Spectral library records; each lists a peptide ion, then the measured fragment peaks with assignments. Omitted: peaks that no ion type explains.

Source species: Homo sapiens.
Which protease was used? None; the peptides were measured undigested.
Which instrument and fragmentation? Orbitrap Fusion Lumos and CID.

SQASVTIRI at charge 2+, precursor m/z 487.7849
216.097 56 "b2"
287.135 22 "b3"
288.202 33 "y2"
374.167 6 "b4"
401.285 17 "y3"
413.232 24 "b8-18^2+"
422.236 70 "b8^2+"
455.223 24 "b5-18"
456.206 7 "b5-17"
473.233 9 "b5"
502.332 55 "y4"
601.404 10 "y5"
669.355 7 "b7-18"
688.435 50 "y6"
759.471 100 "y7"
Conf.: confident, 99%

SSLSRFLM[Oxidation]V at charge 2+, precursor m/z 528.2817
201.123 6 "y2-64"
265.121 36 "y2"
270.144 6 "b3-18"
378.205 3 "y3"
441.248 20 "y7^2+"
460.736 50 "b8-18^2+"
469.741 100 "b8^2+"
496.279 16 "parent-64^2+"
519.278 3 "parent-18^2+"
678.356 9 "b6"
681.376 3 "y5"
768.407 21 "y6"
791.440 64 "b7"
881.493 9 "y7"
938.476 8 "b8"
Conf.: confident, 99%

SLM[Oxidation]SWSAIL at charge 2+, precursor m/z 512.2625
173.128 4 "a2"
201.123 7 "b2"
245.185 10 "y2"
272.160 12 "internal SAI"
316.223 3 "y3"
348.159 3 "b3"
403.254 95 "y4"
603.260 27 "b5-18"
621.269 100 "b5"
676.365 8 "y6"
708.301 11 "b6"
761.331 2 "b7-18"
779.338 25 "b7"
874.412 10 "b8-18"
892.423 82 "b8"
Conf.: confident, 99%

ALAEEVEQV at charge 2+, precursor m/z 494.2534
157.133 1 "a2"
185.128 1 "b2"
228.134 12 "y2-18"
229.118 8 "y2-17"
240.098 7 "internal EQ-18"
246.144 18 "y2"
256.166 3 "b3"
258.108 3 "internal EQ"
357.176 23 "y3-18"
358.160 8 "y3-17"
375.187 54 "y3"
385.207 22 "b4"
457.228 4 "y4-17"
474.255 24 "y4"
514.250 28 "b5"
585.326 2 "a6"
586.272 2 "y5-17"
595.306 5 "b6-18"
603.297 21 "y5"
613.318 100 "b6"
732.337 5 "y6"
742.361 48 "b7"
803.374 6 "y7"
870.419 85 "b8"
Conf.: confident, 99%